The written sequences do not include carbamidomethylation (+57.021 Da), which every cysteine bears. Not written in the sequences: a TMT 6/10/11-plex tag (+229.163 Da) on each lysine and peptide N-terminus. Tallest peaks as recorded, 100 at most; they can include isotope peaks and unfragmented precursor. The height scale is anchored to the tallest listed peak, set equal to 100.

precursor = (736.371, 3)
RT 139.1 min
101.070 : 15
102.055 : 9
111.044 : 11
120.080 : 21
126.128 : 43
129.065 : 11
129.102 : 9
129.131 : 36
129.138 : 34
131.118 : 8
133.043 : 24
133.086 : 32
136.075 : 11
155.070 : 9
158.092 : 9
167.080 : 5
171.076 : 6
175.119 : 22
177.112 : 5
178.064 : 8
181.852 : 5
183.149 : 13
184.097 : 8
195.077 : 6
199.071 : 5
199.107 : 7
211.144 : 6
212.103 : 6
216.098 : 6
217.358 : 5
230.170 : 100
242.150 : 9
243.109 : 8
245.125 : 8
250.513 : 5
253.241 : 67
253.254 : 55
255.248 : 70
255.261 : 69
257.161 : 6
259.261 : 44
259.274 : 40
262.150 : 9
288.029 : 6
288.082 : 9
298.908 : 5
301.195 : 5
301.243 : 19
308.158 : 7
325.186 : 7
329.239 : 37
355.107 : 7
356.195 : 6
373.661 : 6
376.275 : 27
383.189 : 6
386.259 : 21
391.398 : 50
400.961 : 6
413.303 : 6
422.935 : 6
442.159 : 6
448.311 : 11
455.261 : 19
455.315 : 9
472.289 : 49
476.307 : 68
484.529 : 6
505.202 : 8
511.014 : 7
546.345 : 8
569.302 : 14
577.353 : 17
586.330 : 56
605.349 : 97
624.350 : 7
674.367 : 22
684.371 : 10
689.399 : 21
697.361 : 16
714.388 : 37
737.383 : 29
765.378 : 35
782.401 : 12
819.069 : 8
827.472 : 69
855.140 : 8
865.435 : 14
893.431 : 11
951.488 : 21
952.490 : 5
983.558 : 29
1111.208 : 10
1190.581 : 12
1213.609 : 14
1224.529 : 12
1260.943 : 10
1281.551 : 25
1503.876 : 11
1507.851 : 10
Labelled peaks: y1 at 175.119, y2 at 262.150, y4 at 472.289, y5 at 586.330, y6 at 714.388, y7 at 827.472, y9 at 983.558, y11 at 1213.609, b1 at 329.239, b2 at 476.307, b3 at 605.349, b4 at 765.378, b5 at 893.431, b8 at 1224.529, b9 at 1281.551, y1-17 at 158.092, y2-17 at 245.125, y4-17 at 455.261, y5-17 at 569.302, y6-17 at 697.361, a1 at 301.243, a2 at 448.311, a3 at 577.353, a4 at 737.383, internal DN[Deamidated]G at 288.082, internal NPL at 325.186, imm. Q at 101.070, imm. E at 102.055, imm. F at 120.080, imm. C(cam) at 133.043, tag ion at 230.170, tag reporter at 126.128, tag reporter at 129.131, tag reporter at 129.138
Plausible peptides:
1. VFECQTDN[Deamidated]GVLQNPLSR - confident
Elemental formula: C91[13C]4H152N25[15N]O32S
Monoisotopic mass: 2206.0891 Da
Explained intensity: 52%
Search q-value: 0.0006
Protein: Obscurin-RhoGEF (MGAL_10B050380, A0A8B6D3Z8)
Species: Mytilus galloprovincialis
Precursor neutral mass: 2206.091 Da

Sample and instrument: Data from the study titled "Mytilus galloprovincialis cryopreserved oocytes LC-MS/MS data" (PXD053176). The biological source of the sample is Mytilus galloprovincialis. The sample: material: oocytes; multiplexed conditions: seawater control, DMSO 1.5 M, ethylene glycol 1.5 M, each cryoprotectant with flash freezing or monitored slow freezing; fraction: 4. Proteolysis: trypsin. Mass spectrometer: LTQ Orbitrap Elite.